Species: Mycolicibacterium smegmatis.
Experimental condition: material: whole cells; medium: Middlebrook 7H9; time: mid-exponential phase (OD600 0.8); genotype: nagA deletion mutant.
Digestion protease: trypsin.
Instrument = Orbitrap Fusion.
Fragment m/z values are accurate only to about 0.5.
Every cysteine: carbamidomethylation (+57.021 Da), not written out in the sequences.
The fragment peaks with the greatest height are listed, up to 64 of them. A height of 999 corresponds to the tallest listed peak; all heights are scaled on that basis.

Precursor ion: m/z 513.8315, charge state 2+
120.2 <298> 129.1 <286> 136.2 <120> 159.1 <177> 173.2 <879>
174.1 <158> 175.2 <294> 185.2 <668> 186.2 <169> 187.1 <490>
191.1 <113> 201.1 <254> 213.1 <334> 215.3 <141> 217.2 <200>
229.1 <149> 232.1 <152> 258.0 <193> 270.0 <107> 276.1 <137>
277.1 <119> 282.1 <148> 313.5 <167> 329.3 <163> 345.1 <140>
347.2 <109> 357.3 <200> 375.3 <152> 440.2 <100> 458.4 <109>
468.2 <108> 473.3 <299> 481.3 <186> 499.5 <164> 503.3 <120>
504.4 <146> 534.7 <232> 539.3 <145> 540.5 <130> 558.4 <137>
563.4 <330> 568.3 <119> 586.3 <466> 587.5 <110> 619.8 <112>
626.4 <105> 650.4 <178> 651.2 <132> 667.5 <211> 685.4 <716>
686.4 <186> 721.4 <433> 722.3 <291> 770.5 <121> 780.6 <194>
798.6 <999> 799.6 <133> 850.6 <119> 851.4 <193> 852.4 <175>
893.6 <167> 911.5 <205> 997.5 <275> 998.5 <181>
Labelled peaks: 229.1 (y2) | 329.3 (b3) | 473.3 (b5) | 586.3 (b6) | 685.4 (b7) | 798.6 (b8) | 911.5 (b9) | 213.1 (b2-NH3) | 568.3 (b6-H2O) | 667.5 (b7-H2O) | 780.6 (b8-H2O) | 893.6 (b9-H2O) | 587.5 (b6 M+1) | 686.4 (b7 M+1) | 799.6 (b8 M+1)
Peptide candidates: {"KTVGSIVLIP": "99%"}
Molecular formula: C48H87N11O13
Calculated monoisotopic mass: 1025.6485 Da
Intensity explained: 31%
Bonds covered: 6 of 9
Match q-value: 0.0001